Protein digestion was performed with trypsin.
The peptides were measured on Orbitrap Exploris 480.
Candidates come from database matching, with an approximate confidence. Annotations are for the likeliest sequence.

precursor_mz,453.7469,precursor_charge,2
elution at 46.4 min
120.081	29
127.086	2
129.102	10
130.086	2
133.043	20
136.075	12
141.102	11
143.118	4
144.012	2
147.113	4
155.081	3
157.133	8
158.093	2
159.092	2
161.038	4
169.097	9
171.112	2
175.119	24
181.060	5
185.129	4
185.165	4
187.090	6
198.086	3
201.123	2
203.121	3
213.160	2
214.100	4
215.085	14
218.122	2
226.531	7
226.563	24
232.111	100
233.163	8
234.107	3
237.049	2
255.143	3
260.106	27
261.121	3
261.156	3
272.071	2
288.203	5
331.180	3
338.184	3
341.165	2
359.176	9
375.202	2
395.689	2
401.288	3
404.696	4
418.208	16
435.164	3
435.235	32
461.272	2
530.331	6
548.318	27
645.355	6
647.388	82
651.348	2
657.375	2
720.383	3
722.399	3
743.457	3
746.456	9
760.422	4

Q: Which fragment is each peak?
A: 175.119 y1, 338.184 y2, 435.235 y3, 548.318 y4, 647.388 y5, 746.456 y6, 260.106 b2, 359.176 b3, 158.093 y1-NH3, 418.208 y3-NH3, 341.165 b3-H2O, 133.043 a1, 232.111 a2, 331.180 a3, 185.165 VL-CO internal, 213.160 VL internal, 136.075 imm. Y

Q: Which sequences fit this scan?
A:
* C(cam)VVLPYR, probability 0.99

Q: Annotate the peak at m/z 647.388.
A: At m/z 647.388: y5, corresponding to the last 5 residues (VLPYR), charge 1+.

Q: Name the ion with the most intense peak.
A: m/z 232.111: a2, the first 2 residues (CV), charge 1+, minus CO.

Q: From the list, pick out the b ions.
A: b2 and b3.

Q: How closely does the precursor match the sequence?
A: The calculated m/z comes out at 453.7469, for an error of -0.1 ppm.